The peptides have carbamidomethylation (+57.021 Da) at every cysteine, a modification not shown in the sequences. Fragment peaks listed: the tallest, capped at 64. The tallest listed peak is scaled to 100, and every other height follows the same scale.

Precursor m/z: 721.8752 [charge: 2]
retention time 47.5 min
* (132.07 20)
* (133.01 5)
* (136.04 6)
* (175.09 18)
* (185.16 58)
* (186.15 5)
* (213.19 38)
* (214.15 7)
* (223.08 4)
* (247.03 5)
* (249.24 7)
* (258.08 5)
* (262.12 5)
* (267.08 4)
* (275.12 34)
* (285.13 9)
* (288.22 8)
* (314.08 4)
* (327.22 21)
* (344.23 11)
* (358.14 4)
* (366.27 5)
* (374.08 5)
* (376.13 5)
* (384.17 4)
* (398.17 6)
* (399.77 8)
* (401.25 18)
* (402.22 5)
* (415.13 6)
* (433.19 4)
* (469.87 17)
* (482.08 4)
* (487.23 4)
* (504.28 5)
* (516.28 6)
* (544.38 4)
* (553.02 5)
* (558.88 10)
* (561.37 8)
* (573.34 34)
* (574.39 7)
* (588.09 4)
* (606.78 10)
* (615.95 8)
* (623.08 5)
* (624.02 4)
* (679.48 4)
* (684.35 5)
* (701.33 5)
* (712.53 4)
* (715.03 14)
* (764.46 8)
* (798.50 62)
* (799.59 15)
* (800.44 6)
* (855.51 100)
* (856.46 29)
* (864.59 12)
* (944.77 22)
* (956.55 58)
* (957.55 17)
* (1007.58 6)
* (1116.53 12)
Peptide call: IVNCTGPQGDLLR
Match confidence: confident
Alternatives: none
Mods: only the fixed ones
Share of listed intensity explained: 67%
Observed mass: 1441.736 Da
Fragment ions: 175.09 -> y1; 185.16 -> a2; 213.19 -> b2; 288.22 -> y2; 327.22 -> b3; 399.77 -> y7(2+); 401.25 -> y3; 402.22 -> y3 isotope; 469.87 -> y9-H2O(2+); 487.23 -> b4; 516.28 -> y4; 558.88 -> y10(2+); 573.34 -> y5; 574.39 -> y5 isotope; 606.78 -> y11-H2O(2+); 615.95 -> y11(2+); 684.35 -> y6-NH3; 701.33 -> y6; 798.50 -> y7; 799.59 -> y7 isotope; 855.51 -> y8; 856.46 -> y8 isotope; 956.55 -> y9; 957.55 -> y9 isotope; 1116.53 -> y10

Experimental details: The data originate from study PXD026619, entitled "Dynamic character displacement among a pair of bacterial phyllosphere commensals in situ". The study covers Rhizobium sp. Leaf68 and Sphingomonas sp. Leaf257. Cleaved with trypsin. For these measurements the instrument was Orbitrap Fusion and fragmentation was done by HCD. MS2 resolution: low (0.5 m/z tolerance).